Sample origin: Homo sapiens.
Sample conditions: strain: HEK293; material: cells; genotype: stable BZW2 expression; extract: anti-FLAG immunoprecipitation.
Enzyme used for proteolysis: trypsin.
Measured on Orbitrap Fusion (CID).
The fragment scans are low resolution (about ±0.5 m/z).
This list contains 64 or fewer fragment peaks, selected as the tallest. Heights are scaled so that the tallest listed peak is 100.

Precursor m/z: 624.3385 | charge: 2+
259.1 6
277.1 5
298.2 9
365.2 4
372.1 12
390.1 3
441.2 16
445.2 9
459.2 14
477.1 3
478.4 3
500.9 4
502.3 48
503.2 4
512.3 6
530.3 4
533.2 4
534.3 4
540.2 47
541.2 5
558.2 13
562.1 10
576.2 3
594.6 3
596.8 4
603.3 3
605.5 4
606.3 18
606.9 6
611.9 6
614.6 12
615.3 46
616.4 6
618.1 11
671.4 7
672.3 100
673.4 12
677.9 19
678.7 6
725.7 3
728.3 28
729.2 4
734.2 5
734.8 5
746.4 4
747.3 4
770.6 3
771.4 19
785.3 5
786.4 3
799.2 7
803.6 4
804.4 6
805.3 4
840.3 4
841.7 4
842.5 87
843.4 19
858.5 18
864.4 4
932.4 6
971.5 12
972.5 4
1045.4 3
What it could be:
1. EM[Oxidation]LSVGLGFLR[Label:13C(6)15N(4)]: near certain
Chemical formula: C49[13C]6H92N10[15N]4O16S
Monoisotopic mass: 1246.6619 Da
Precursor error: +0.4 ppm
Explained intensity: 46%
Cleavages seen: 7 of 10
Protein: Protein LYRIC (MTDH, Q86UE4)
Position in protein: 23-33
Organism: Homo sapiens
Order not shown by the fragments: E1-M2, G6-L7, L10-R11
Assignments:
ion	m/z
y2 +LR[Label:13C(6)15N(4)]	298.2
y3 +F	445.2
y4 +G	502.3
y6 +GL	672.3
y7 +V	771.4
y8 +S	858.5
y9 +L	971.5
b2 +EM[Oxidation]	277.1
b3 +L	390.1
b4 +S	477.1
b5 +V	576.2
b7 +GL	746.4
y8-H2O	840.3
b2-H2O	259.1
b3-H2O	372.1
b4-H2O	459.2
b5-H2O	558.2
b7-H2O	728.3
b8-H2O	785.3
b9-H2O	932.4
b10-H2O	1045.4
y4 M+1	503.2
y6 M+1	673.4
b7-H2O M+1	729.2
b8-H2O M+1	786.4
y9 M+1	972.5